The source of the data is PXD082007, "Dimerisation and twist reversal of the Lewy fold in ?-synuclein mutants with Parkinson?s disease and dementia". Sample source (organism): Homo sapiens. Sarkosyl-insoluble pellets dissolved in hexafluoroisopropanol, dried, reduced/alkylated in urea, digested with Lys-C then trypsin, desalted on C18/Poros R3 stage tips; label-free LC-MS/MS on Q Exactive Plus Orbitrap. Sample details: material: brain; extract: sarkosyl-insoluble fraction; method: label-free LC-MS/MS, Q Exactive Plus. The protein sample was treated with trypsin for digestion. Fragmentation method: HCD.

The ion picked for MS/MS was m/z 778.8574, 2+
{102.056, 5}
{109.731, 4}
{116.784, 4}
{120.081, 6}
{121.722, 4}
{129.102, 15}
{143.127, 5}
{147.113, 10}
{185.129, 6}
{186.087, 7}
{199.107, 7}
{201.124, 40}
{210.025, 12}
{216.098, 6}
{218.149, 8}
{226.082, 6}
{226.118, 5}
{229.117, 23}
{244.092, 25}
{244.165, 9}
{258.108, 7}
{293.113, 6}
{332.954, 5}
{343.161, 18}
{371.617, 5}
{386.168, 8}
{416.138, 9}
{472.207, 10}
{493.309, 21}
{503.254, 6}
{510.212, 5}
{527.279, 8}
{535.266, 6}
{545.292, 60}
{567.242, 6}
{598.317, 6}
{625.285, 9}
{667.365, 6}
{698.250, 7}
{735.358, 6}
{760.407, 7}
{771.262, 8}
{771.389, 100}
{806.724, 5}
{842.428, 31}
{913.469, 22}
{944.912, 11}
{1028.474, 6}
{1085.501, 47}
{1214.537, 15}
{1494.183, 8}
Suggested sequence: DLNEGDAAPEPTEAK
Match confidence: 99%
Other contenders: none close
Mods: none
Mass error: +0.0 ppm
Explained intensity: 73%
Protein's organism: Homo sapiens
Precursor neutral mass: 1555.700 Da
Specificity: one end was not made by the enzyme
Stretches of unproven order: D1-L2, P9-E10, P11-E13
Marked peaks:
ion	m/z
imm(E)	102.06
y1-H2O	129.10
y1	147.11
internal PT	199.11
a2	201.12
internal NE-CO	216.10
y2	218.15
internal NE-H2O	226.08
b2	229.12
internal NE	244.09
internal DAA	258.11
b3	343.16
internal NEGD	416.14
b4	472.21
y5-H2O	527.28
y5	545.29
internal PEPTEA	625.29
b7-NH3	698.25
y7	771.39
y8	842.43
y9	913.47
y10	1028.47
y11	1085.50
y12	1214.54